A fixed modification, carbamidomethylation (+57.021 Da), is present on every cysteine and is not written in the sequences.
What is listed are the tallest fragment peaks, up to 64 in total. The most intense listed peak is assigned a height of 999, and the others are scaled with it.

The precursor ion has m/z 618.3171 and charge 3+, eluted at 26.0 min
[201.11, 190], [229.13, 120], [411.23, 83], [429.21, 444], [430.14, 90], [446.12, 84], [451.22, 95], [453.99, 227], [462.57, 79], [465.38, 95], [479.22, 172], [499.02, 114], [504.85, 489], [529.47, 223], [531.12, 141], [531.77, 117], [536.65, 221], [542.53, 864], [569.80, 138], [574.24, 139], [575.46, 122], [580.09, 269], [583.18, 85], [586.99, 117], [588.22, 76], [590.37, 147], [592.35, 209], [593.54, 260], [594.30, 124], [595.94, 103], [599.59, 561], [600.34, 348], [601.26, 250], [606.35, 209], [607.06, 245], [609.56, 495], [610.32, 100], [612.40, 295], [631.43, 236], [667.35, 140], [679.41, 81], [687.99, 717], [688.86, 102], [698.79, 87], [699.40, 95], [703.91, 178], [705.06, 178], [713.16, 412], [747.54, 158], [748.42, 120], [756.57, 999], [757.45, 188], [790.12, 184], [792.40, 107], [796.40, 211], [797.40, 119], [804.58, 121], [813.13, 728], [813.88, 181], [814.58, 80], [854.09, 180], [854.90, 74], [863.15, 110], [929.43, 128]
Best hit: DILHLAEHQETHPGQK, probability 99%
Chemical formula: C80H125N25O26
Error: +3.6 ppm
Share of listed intensity explained: 52%
Cleavages seen: 12 of 15
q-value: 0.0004
Residues the ladder does not order: D1-I2, T11-H12, P13-G14
Peaks accounted for: y4 at 429.21 | y6 at 667.35 | y7 at 796.40 | y8++ at 462.57 | y10++ at 595.94 | y11++ at 631.43 | y12++ at 687.99 | y13++ at 756.57 | y13+++ at 504.85 | y14++ at 813.13 | y14+++ at 542.53 | b2 at 229.13 | b4 at 479.22 | b5 at 592.35 | b7 at 792.40 | b8 at 929.43 | b8++ at 465.38 | b9++ at 529.47 | b12++ at 713.16 | b14++ at 790.12 | b15++ at 854.09 | y4-H2O at 411.23 | a2 at 201.11 | y4 isotope at 430.14 | y7 isotope at 797.40

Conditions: Sample conditions: run type: standard; material: synthetic tryptic peptide pool. Setup: Orbitrap Fusion ETD, CID. MS2 resolution: low (0.5 m/z tolerance). These are synthetic peptides, not a digest.